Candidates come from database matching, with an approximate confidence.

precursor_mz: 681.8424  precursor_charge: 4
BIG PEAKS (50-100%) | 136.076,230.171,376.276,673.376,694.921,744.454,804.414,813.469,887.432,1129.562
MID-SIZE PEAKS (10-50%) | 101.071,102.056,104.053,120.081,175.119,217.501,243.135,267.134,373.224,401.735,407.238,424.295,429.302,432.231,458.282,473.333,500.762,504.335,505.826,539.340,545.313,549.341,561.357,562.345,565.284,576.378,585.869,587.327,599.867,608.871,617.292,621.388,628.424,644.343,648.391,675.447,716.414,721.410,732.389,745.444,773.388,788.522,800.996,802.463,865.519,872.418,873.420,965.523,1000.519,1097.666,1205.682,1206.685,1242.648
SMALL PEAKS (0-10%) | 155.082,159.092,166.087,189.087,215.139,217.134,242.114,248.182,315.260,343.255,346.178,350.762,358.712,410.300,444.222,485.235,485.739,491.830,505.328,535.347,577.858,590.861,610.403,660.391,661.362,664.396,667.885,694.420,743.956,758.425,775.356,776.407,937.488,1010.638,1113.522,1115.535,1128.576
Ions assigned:
673.38 b_4
230.17 whole tag
376.28 y_1
804.41 b_5
136.08 Imm-Y
120.08 Imm-F
504.34 y_2
802.46 y_6
561.36 y_3
745.44 y_5
545.31 b_3
373.22 y_5++
104.05 Imm-M
648.39 y_4
432.23 b_2
401.74 y_6++
101.07 Imm-Q
965.52 y_7
346.18 internal PFT
242.11 internal GPS
Peptide: (+229.16)-SDIQMPFTC(+57.02)SVTYYGPSGQK(+229.16)
Est. probability: 0.99
Also possible: none
PTMs: a TMT 6/10/11-plex tag on the N-terminus, carbamidomethylation on C9 and a TMT 6/10/11-plex tag on K20
Formula: C115[13C]8H188N26[15N]2O37S2
Calculated mass: 2723.3341 Da
Precursor error: +2.4 ppm
Share of listed intensity explained: 31%
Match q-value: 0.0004
Protein: CD166 antigen (Alcam, O35112)
Position in protein: 212-231
Order taken from the database: S1-D2, P6-Y13
Further peaks fit a co-eluting peptide: (+229.16)-NVMSAFGLTDDQVSGPPSAPTEDR/4 at m/z 680.83, with y_1 175.12, y_5 617.29, b_5 732.39, y_7 775.36, y_8 872.42, y_11 1113.52

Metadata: The sample was taken from Rattus norvegicus. Experimental condition: material: adenohypophysis; multiplexed conditions: negative control and GnRH (gonadorelin) treated. Peptides were generated by digestion with trypsin. The fragmentation method was HCD, and the measurements were made on Q Exactive HF.